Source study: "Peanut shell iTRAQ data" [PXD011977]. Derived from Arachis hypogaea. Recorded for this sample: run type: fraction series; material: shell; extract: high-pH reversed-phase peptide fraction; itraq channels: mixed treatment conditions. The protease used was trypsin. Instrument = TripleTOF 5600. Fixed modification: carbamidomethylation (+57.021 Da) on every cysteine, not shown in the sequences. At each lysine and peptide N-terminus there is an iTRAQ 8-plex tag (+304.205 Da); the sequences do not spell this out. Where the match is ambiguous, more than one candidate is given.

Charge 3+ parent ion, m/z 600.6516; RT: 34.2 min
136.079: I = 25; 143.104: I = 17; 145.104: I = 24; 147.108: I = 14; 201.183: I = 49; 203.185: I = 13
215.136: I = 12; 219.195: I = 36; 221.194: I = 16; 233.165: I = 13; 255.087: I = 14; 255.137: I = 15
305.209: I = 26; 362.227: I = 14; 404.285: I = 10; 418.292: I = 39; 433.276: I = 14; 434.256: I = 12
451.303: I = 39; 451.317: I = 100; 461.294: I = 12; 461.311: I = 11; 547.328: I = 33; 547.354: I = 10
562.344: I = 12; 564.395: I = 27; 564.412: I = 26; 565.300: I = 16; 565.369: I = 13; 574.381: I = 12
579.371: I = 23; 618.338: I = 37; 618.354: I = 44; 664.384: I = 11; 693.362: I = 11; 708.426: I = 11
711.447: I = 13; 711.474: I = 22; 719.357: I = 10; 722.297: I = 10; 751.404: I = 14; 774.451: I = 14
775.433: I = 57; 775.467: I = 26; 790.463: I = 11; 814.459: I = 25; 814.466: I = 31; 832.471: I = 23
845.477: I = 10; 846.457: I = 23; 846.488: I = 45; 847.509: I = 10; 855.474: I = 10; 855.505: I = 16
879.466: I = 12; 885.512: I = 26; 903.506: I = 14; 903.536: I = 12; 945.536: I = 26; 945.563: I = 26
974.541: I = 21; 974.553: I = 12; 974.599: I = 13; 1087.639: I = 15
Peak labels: 565.300 y4; 664.384 y5 +V; 751.404 y6 +S; 879.466 y7 +Q; 362.227 b1 +G; 461.294 b2 +V; 574.381 b3 +L; 790.463 b5 +ES; 903.506 b6-H2O; 305.209 tag ion
Plausible peptides:
1. GVLESMQSVYLNR (probable)
Chemical formula: C71[13C]7H130N21[15N]O24S
Calculated monoisotopic mass: 1798.9554 Da
Bond coverage: 8 of 12
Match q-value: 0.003
From protein: 2-oxoadipate dioxygenase/decarboxylase (Ahy_A05g025738, A0A445D9A5)
Position in protein: 85-97
Taxon: Arachis hypogaea
Measured neutral mass: 1798.933 Da
Residues whose order the peaks leave open: E4-S5, Y10-R13